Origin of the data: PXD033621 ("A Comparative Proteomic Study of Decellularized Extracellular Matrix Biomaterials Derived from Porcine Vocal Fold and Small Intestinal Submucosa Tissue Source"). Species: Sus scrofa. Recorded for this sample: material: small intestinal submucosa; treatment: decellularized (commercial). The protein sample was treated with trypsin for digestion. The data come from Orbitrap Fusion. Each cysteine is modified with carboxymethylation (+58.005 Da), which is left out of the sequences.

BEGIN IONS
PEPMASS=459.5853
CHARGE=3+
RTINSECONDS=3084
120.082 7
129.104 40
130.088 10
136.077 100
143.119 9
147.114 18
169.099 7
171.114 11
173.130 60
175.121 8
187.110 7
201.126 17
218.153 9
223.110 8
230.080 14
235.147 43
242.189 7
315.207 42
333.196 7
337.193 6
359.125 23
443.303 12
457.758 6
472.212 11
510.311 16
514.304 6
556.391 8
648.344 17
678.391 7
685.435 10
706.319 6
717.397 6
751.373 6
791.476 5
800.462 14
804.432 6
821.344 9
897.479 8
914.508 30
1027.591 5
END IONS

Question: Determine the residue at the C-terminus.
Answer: Lysine, i.e. K.

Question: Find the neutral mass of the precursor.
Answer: 1375.734 Da, i.e. (m/z − 1.00728) × 3.

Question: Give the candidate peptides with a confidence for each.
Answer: VYSLNDELKPAK (0.95)

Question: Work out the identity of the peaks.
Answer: 136.077 (imm(Y)), 235.147 (a2), 315.207 (y3), 129.104 (y1-H2O), 914.508 (y8), 359.125 (internal NDE), 147.114 (y1), 201.126 (y2-NH3), 800.462 (y7), 230.080 (internal ND), 443.303 (y4), 472.212 (internal LNDE), 130.088 (y1-NH3), 685.435 (y6), 218.153 (y2), 897.479 (y8-NH3), 556.391 (y5), 242.189 (internal LK), 169.099 (internal PA), 457.758 (y8++), 514.304 (y9++), 1027.591 (y9)

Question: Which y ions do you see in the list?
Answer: y1, y2, y3, y4, y5, y6, y7, y8 and y9.

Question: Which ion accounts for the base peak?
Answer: The peak at m/z 136.077 is the ion imm(Y), which here means the immonium ion of tyrosine.